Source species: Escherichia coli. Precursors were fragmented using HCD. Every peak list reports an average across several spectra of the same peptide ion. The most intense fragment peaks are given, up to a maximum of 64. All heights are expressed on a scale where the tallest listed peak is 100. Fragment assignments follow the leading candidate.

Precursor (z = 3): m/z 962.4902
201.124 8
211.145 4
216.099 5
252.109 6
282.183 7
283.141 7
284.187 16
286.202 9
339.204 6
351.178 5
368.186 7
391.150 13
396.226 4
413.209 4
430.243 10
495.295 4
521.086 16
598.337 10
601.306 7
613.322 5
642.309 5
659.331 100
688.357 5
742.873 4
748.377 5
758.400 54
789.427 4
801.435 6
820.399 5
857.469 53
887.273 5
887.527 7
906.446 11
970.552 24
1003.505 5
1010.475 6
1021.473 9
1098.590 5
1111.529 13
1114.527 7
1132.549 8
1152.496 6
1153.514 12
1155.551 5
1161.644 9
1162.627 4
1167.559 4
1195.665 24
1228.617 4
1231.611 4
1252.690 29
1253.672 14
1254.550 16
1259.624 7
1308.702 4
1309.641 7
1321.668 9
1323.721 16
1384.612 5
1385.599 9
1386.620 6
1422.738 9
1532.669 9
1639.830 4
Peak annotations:
659.331,y6
758.400,y7
857.469,y8
1252.690,y12
1195.665,y11
970.552,y9
1323.721,y13
598.337,y11++
201.124,b2
1132.549,b11
1114.527,b11-H2O
282.183,b3-H2O
283.141,int GPQ
801.435,b8
339.204,int PQL
642.309,y6-NH3
1003.505,b10
613.322,b6-H2O
688.357,b7
396.226,int GPQL
Best candidate: VTVETTGIDSEITSQ(deam)AGPQLVVPAMNAR
Estimated confidence: 90%
Elemental formula: C122H205N33O45S
Monoisotopic mass: 2884.4488 Da
Species: Escherichia coli
Stretches of unproven order: V1-T2, V3-G7, D9-S10, I12-Q15, P18-Q19, P23-R28